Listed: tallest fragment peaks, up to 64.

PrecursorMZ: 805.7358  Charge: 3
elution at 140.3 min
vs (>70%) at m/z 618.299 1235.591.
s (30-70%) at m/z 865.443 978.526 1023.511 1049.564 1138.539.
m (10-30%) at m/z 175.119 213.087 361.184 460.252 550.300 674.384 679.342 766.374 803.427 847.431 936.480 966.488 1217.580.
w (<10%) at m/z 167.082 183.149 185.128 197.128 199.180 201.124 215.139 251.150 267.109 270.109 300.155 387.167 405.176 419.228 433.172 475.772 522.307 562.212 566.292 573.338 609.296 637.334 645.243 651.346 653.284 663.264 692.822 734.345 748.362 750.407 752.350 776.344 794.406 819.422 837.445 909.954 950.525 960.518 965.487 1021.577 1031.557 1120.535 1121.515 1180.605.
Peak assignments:
- 175.119: y1
- 185.128: b2
- 197.128: internal TL-H2O
- 213.087: internal PN(+0.98)
- 215.139: internal TL
- 251.150: internal LH
- 267.109: internal HE
- 270.109: internal PN(+0.98)G
- 300.155: b3
- 361.184: y3
- 433.172: internal PN(+0.98)GY
- 460.252: y4
- 522.307: a5
- 550.300: b5
- 562.212: internal PN(+0.98)GYE
- 573.338: y5
- 609.296: y11-H2O 2+
- 618.299: y11 2+
- 651.346: a6
- 663.264: internal PN(+0.98)GYET
- 674.384: y6
- 679.342: b6
- 748.362: b7-H2O
- 766.374: b7
- 803.427: y7
- 837.445: a8
- 847.431: b8-H2O
- 865.443: b8
- 950.525: a9
- 960.518: b9-H2O
- 966.488: y8
- 978.526: b9
- 1023.511: y9
- 1031.557: b10-H2O
- 1049.564: b10
- 1120.535: y10-H2O
- 1121.515: y10-NH3
- 1138.539: y10
- 1180.605: b11
- 1217.580: y11-H2O
- 1235.591: y11
Proposed sequence: LADLHESVLAMPN(+0.98)GYETLVGER (almost certain, 99%)
Modified residues: deamidation on N13
Chemical formula: C105H167N27O36S
Calculated monoisotopic mass: 2414.1788 Da
Matched intensity: 88%
From protein: Iron-sulfur clusters transporter ABCB7, mitochondrial (abtm-1, G4SRS5)
Position in protein: 547-568
Species: Caenorhabditis elegans
Order not fixed by the main ion series: L1-A2, L4-H5, G20-E21

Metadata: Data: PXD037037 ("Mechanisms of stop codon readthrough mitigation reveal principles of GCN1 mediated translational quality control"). Species listed for the study: Caenorhabditis elegans and Homo sapiens. Protein cleavage by trypsin. The instrument in this experiment was Q Exactive HF; ions were fragmented by HCD.